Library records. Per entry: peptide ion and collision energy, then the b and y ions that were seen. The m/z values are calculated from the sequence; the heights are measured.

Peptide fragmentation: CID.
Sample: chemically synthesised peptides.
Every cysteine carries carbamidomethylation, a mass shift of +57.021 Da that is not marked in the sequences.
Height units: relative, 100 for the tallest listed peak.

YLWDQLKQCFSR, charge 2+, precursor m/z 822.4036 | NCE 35
(262.151, 3) [y2];(277.155, 5) [b2];(409.219, 5) [y3];(413.205, 3) [y6++];(463.234, 3) [b3];(469.747, 1) [y7++]
(474.253, 1) [b7++];(533.777, 9) [y8++];(569.250, 32) [y4];(578.261, 10) [b4];(591.290, 13) [y9++];(684.330, 100) [y10++]
(697.309, 61) [y5];(706.320, 7) [b5];(735.348, 1) [b11++];(740.872, 20) [y11++];(819.404, 1) [b6];(825.404, 18) [y6]
(938.488, 34) [y7];(947.499, 4) [b7];(1066.546, 39) [y8];(1075.557, 11) [b8];(1181.573, 33) [y9];(1235.588, 3) [b9]
(1367.652, 18) [y10];(1382.656, 3) [b10];(1469.688, 3) [b11];(1480.737, 1) [y11]

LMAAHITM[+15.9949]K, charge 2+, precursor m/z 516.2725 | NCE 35
(147.113, 2) [y1];(245.132, 14) [b2];(294.148, 3) [y2];(316.169, 9) [b3];(319.178, 1) [b6++];(323.173, 4) [y5++]
(358.692, 7) [y6++];(387.206, 5) [b4];(394.210, 47) [y7++];(395.196, 17) [y3];(443.220, 4) [b8++];(459.730, 32) [y8++]
(508.280, 100) [y4];(524.265, 6) [b5];(637.349, 11) [b6];(645.339, 24) [y5];(716.376, 18) [y6];(738.397, 5) [b7]
(787.413, 54) [y7];(885.432, 16) [b8];(918.454, 3) [y8]

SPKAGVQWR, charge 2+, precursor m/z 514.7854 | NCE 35
(175.119, 4) [y1];(185.092, 2) [b2];(270.661, 1) [b6++];(313.187, 5) [b3];(323.177, 1) [y5++];(334.690, 1) [b7++]
(361.198, 3) [y2];(384.224, 10) [b4];(422.743, 100) [y7++];(427.730, 1) [b8++];(441.246, 2) [b5];(471.269, 8) [y8++]
(489.257, 6) [y3];(540.314, 2) [b6];(588.325, 3) [y4];(645.347, 30) [y5];(668.373, 5) [b7];(716.384, 38) [y6]
(844.479, 7) [y7];(854.452, 4) [b8];(941.532, 1) [y8]

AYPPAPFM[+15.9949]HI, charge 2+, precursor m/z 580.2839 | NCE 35
(235.108, 1) [b2];(269.161, 1) [y2];(332.160, 1) [b3];(366.181, 1) [y6++];(414.707, 1) [y7++];(416.196, 1) [y3]
(429.213, 1) [b4];(463.234, 100) [y8++];(500.250, 1) [b5];(544.765, 1) [y9++];(660.317, 1) [y5];(731.354, 1) [y6]
(744.372, 1) [b7];(828.407, 2) [y7];(891.407, 1) [b8];(925.460, 2) [y8];(1028.466, 1) [b9]

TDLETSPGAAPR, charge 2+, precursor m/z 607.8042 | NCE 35
(175.119, 1) [y1];(217.082, 3) [b2];(272.172, 15) [y2];(284.664, 2) [y6++];(328.180, 1) [y7++];(330.166, 10) [b3]
(343.209, 24) [y3];(378.704, 1) [y8++];(414.246, 3) [y4];(443.225, 1) [y9++];(459.209, 23) [b4];(471.267, 4) [y5]
(499.767, 24) [y10++];(557.280, 1) [y11++];(560.256, 17) [b5];(568.320, 100) [y6];(647.288, 30) [b6];(655.352, 46) [y7]
(744.341, 1) [b7];(756.400, 63) [y8];(801.362, 1) [b8];(872.400, 15) [b9];(885.442, 24) [y9];(943.437, 13) [b10]
(998.527, 6) [y10];(1040.490, 1) [b11];(1113.553, 1) [y11]

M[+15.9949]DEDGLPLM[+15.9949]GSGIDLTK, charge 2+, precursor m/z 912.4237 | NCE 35
(263.070, 1) [b2];(361.245, 1) [y3];(392.112, 1) [b3];(469.237, 1) [y9++];(476.271, 3) [y4];(507.139, 3) [b4]
(525.779, 1) [y10++];(564.161, 2) [b5];(574.305, 1) [y11++];(589.356, 1) [y5];(646.377, 3) [y6];(659.358, 11) [y13++]
(677.245, 18) [b6];(733.409, 2) [y7];(774.297, 1) [b7];(781.393, 1) [y15++];(790.430, 11) [y8];(838.906, 1) [y16++]
(887.382, 2) [b8];(937.466, 7) [y9];(1034.417, 4) [b9];(1050.550, 2) [y10];(1091.438, 1) [b10];(1147.603, 100) [y11]
(1178.470, 2) [b11];(1235.492, 1) [b12];(1260.687, 2) [y12];(1317.708, 7) [y13];(1348.576, 3) [b13];(1432.735, 3) [y14]
(1463.603, 2) [b14];(1561.778, 1) [y15];(1576.687, 2) [b15];(1676.805, 1) [y16];(1677.735, 2) [b16]

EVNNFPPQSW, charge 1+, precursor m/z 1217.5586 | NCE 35
(457.204, 1) [b4];(517.241, 3) [y4];(604.273, 2) [b5];(614.293, 100) [y5];(701.325, 1) [b6];(761.362, 8) [y6]
(798.378, 1) [b7];(875.405, 2) [y7];(926.437, 3) [b8];(989.448, 5) [y8];(1013.469, 11) [b9];(1088.516, 1) [y9]

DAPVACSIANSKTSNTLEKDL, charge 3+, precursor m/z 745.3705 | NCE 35
(247.129, 1) [y2];(284.124, 4) [b3];(309.179, 1) [y5++];(375.224, 4) [y3];(383.193, 7) [b4];(454.230, 5) [b5]
(460.240, 2) [y8++];(504.266, 4) [y4];(607.795, 4) [b12++];(614.260, 25) [b6];(617.350, 9) [y5];(618.328, 9) [y11++]
(658.319, 8) [b13++];(675.349, 15) [y12++];(701.292, 46) [b7];(701.835, 33) [b14++];(710.868, 22) [y13++];(718.398, 16) [y6]
(758.857, 3) [b15++];(767.410, 6) [y14++];(809.380, 3) [b16++];(810.926, 11) [y15++];(814.376, 5) [b8];(832.441, 6) [y7]
(865.923, 9) [b17++];(885.413, 8) [b9];(890.941, 48) [y16++];(919.473, 5) [y8];(926.459, 86) [y17++];(930.444, 13) [b18++]
(975.994, 30) [y18++];(994.491, 14) [b19++];(999.456, 4) [b10];(1020.521, 5) [y9];(1024.520, 100) [y19++];(1052.005, 12) [b20++]
(1086.488, 4) [b11];(1148.616, 3) [y10];(1214.583, 1) [b12];(1315.631, 1) [b13];(1420.728, 1) [y13];(1730.838, 1) [b17]